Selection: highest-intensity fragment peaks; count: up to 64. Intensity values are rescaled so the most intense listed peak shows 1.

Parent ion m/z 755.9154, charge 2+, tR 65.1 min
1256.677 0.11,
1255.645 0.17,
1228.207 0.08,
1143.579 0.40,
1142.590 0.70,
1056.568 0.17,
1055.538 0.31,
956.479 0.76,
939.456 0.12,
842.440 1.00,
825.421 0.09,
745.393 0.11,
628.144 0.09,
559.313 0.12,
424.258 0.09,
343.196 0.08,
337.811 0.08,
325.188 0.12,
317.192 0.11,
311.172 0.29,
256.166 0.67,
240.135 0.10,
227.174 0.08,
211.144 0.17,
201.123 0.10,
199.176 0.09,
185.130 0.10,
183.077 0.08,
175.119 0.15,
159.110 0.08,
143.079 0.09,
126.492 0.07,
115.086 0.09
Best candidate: AAILSVNPGEIEAAR
Conf.: 0.99
PTMs: none; Elemental formula: C65H111N19O22; Error: +0.8 ppm; Intensity explained: 74%; Bond coverage: 10 of 14; Precursor neutral mass: 1509.816 Da; Residues the ladder does not order: G9-E10, I11-E12
What each peak is:
- a2, 115.086
- b2, 143.079
- y1, 175.119
- internal AI, 185.130
- internal LS, 201.123
- internal IL, 227.174
- b3, 256.166
- internal VNP, 311.172
- y3, 317.192
- y5, 559.313
- y7, 745.393
- y8-NH3, 825.421
- y8, 842.440
- y9-NH3, 939.456
- y9, 956.479
- y10, 1055.538
- y11, 1142.590
- y12, 1255.645

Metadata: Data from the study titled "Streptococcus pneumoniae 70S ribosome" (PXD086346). Derived from Streptococcus pneumoniae TIGR4. Conditions of this sample: strain: TIGR4; material: purified 70S ribosome; genotype: wild type; extract: in-gel trypsin digest, three gel slices. Digestion enzyme: trypsin. MS used: Q Exactive HF.